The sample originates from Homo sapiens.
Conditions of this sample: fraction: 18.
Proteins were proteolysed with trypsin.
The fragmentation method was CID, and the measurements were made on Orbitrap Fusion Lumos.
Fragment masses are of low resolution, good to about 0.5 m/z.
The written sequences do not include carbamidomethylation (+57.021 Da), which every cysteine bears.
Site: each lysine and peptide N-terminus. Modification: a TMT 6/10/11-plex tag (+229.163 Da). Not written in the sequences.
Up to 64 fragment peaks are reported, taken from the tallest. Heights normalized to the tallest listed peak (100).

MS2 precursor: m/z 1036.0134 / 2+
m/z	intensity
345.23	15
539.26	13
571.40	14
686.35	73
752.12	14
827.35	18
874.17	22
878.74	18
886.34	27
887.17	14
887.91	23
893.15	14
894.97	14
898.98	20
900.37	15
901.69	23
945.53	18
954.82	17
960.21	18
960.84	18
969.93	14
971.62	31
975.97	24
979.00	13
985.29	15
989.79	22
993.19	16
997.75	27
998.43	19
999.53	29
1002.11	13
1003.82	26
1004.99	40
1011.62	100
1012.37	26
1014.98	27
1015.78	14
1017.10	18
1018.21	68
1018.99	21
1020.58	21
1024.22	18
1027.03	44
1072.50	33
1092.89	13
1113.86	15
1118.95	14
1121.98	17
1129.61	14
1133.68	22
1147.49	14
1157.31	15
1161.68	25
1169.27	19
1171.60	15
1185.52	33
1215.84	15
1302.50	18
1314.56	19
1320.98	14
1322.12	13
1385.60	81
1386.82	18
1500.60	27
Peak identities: 900.37 -> y8+, 1072.50 -> y10+, 1185.52 -> y11+, 1314.56 -> y12+, 1385.60 -> y13+, 1500.60 -> y14+, 345.23 -> b1+, 571.40 -> b3+, 686.35 -> b4+, 886.34 -> b6+, 999.53 -> b7+, 1171.60 -> b9+, 971.62 -> y9+ or a7+, 1027.03 -> prec-H2O++, 887.17 -> b6+ isotope
Suggested sequence: DLLDAELTAMAGESYSR
Match confidence: 99%
Elemental formula: C85[13C]4H144N21[15N]O32S; Calculated monoisotopic mass: 2070.0142 Da; Cleavages seen: 7 of 16; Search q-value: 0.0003; From protein: Serine/threonine-protein kinase mTOR (MTOR, P42345); Location: 1569-1585; Species: Homo sapiens; Order not fixed by the main ion series: T8-A9, M10-R17